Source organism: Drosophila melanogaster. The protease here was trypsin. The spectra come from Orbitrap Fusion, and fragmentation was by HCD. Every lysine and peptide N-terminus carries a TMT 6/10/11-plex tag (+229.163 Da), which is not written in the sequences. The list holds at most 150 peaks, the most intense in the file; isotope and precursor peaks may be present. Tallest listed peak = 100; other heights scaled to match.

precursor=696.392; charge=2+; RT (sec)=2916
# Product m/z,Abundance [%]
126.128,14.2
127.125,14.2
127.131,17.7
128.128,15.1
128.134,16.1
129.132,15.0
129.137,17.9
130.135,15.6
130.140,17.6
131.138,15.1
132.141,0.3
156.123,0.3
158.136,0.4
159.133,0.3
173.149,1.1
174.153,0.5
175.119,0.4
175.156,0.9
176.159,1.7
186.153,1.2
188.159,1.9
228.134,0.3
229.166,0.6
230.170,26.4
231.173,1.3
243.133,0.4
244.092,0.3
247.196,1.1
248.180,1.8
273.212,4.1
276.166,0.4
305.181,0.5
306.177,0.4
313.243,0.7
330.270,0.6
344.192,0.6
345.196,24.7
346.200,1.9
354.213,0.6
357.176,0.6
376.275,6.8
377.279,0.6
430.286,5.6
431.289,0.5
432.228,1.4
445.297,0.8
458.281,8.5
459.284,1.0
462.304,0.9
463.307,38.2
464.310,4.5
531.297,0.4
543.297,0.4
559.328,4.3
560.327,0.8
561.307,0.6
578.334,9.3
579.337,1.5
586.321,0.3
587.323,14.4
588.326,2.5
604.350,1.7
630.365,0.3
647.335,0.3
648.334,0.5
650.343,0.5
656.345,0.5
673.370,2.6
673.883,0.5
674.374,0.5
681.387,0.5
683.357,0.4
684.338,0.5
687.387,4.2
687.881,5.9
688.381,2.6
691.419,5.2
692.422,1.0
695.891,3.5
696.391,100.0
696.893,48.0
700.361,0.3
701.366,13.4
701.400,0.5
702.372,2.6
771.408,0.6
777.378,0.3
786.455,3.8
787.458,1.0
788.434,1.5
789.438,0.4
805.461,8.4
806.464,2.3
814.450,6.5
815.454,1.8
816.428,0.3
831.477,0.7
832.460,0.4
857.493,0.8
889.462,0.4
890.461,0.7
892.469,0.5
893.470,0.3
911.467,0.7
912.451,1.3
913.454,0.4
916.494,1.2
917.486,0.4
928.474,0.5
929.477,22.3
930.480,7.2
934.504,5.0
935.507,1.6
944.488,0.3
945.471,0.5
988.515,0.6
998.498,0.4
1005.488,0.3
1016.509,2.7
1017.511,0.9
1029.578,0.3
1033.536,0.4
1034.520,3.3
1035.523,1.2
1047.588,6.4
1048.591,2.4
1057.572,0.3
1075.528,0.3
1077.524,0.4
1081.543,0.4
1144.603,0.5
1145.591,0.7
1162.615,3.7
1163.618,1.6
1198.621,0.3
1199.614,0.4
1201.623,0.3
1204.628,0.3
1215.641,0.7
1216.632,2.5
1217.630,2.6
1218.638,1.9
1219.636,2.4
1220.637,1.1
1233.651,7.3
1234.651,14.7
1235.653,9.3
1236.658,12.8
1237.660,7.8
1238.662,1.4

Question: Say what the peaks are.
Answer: 126.13 (reporter), 127.13 (reporter), 127.13 (reporter), 128.13 (reporter), 128.13 (reporter), 129.13 (reporter), 129.14 (reporter), 130.14 (reporter), 130.14 (reporter), 131.14 (reporter), 132.14 (reporter 13C), 228.13 (int NL), 230.17 (tag ion), 231.17 (tag ion 13C), 243.13 (int LE), 244.09 (int EN), 345.20 (b1), 346.20 (b1 13C), 357.18 (int LEN), 376.28 (y1), 377.28 (y1 13C), 430.29 (a2), 431.29 (a2 13C), 445.30 (y2-H2O), 458.28 (b2), 459.28 (b2 13C), 463.31 (y2), 464.31 (y2 13C), 559.33 (a3), 560.33 (y3-H2O), 561.31 (y3-NH3), 578.33 (y3), 579.34 (y3 13C), 587.32 (b3), 588.33 (b3 13C), 673.37 (a4), 674.37 (a4 13C), 683.36 (b4-H2O), 684.34 (b4-NH3), 687.39 (p-H2O^2), 687.88 (p-NH3^2), 688.38 (p-NH3^2 13C), 691.42 (y4), 692.42 (y4 13C), 696.39 (p^2), 696.89 (p^2 13C), 701.37 (b4), 702.37 (b4 13C), 786.46 (a5), 787.46 (a5 13C), 788.43 (y5-NH3), 789.44 (y5-NH3 13C), 805.46 (y5), 806.46 (y5 13C), 814.45 (b5), 815.45 (b5 13C), 911.47 (b6-H2O), 912.45 (b6-NH3), 913.45 (b6-NH3 13C), 916.49 (y6-H2O), 929.48 (b6), 930.48 (b6 13C), 934.50 (y6), 935.51 (y6 13C), 988.52 (a7), 998.50 (b7-H2O), 1016.51 (b7), 1017.51 (b7 13C), 1029.58 (y7-H2O), 1047.59 (y7), 1048.59 (y7 13C)

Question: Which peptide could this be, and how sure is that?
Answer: DLENLDSK [99%]